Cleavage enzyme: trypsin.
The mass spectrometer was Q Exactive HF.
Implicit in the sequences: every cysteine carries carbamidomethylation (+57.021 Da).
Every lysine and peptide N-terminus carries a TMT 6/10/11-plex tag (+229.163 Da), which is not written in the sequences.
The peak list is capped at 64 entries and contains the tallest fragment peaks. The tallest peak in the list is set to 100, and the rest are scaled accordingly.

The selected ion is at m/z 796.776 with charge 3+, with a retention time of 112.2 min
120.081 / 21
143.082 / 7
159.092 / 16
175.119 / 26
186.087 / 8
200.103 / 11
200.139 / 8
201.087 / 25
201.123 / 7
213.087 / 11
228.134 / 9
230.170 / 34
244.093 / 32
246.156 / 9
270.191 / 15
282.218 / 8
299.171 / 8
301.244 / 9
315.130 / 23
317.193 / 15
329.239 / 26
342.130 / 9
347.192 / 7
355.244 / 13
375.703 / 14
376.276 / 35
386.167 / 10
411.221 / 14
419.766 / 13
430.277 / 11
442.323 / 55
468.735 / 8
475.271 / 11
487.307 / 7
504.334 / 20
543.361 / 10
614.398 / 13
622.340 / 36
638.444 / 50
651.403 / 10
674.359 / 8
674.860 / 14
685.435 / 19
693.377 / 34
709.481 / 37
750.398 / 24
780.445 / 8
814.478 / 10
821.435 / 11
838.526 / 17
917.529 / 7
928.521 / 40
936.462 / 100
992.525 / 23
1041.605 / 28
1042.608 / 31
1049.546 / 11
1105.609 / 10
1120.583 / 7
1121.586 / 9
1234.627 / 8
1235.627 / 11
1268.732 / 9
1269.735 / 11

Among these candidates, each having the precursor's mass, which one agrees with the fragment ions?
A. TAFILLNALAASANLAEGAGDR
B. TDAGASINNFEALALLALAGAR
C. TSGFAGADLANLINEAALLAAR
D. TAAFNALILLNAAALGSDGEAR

C, which is TSGFAGADLANLINEAALLAAR.

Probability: 0.99
Fragment ions: 175.119 [y1], 246.156 [y2], 317.193 [y3], 430.277 [y4], 543.361 [y5], 614.398 [y6], 685.435 [y7], 814.478 [y8], 928.521 [y9], 1041.605 [y10], 1268.732 [y12], 475.271 [b3], 622.340 [b4], 693.377 [b5], 750.398 [b6], 821.435 [b7], 936.462 [b8], 1049.546 [b9], 1120.583 [b10], 1234.627 [b11], 200.103 [int. AGA], 244.093 [int. GAD], 299.171 [int. LAN], 315.130 [int. NEA], 386.167 [int. NEAA], 120.081 [Imm-F], 230.170 [whole tag], 1042.608 [y10 M+1], 1121.586 [b10 M+1], 1235.627 [b11 M+1], 1269.735 [y12 M+1]